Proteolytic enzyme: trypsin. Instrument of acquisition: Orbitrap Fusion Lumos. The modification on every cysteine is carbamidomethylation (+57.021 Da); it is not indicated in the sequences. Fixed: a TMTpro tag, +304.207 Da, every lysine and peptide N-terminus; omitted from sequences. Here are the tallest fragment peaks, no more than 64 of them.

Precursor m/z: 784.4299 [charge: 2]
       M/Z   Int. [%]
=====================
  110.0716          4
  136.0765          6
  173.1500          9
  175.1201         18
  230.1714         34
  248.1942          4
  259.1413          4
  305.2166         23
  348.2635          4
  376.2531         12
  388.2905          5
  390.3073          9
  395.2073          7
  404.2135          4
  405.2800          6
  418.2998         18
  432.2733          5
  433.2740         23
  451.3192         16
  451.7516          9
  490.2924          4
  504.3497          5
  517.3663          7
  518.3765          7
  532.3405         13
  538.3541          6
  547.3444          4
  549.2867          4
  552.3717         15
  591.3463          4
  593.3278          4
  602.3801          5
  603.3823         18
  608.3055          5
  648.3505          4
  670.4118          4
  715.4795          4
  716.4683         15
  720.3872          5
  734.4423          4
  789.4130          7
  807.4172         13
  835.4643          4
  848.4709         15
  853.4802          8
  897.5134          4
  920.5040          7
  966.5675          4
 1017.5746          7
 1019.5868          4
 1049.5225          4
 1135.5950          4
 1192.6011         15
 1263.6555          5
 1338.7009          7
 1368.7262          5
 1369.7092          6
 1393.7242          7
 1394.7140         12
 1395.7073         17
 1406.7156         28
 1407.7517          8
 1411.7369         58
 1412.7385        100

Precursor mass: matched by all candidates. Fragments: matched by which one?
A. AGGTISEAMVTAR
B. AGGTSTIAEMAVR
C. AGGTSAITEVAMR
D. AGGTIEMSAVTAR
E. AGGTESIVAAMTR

Chosen: E (AGGTESIVAAMTR).

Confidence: 99%
Peak annotations:
305.2166: cleaved tag
433.2740: b2
175.1201: y1
1192.6011: y12
848.4709: y8
807.4172: b6
376.2531: b1
1393.7242: b12
920.5040: b7
789.4130: b6-18
405.2800: a2
720.3872: b5
648.3505: y6
348.2635: a1
549.2867: y5
1135.5950: y11
259.1413: y2-17
1019.5868: b8
490.2924: b3
591.3463: b4
Looks chimeric with: QVALWDTK (2+), giving y1 451.3192, b2 532.3405, y2 552.3717, b3 603.3823, b4 716.4683, y4 853.4802, y5 966.5675, b6 1017.5746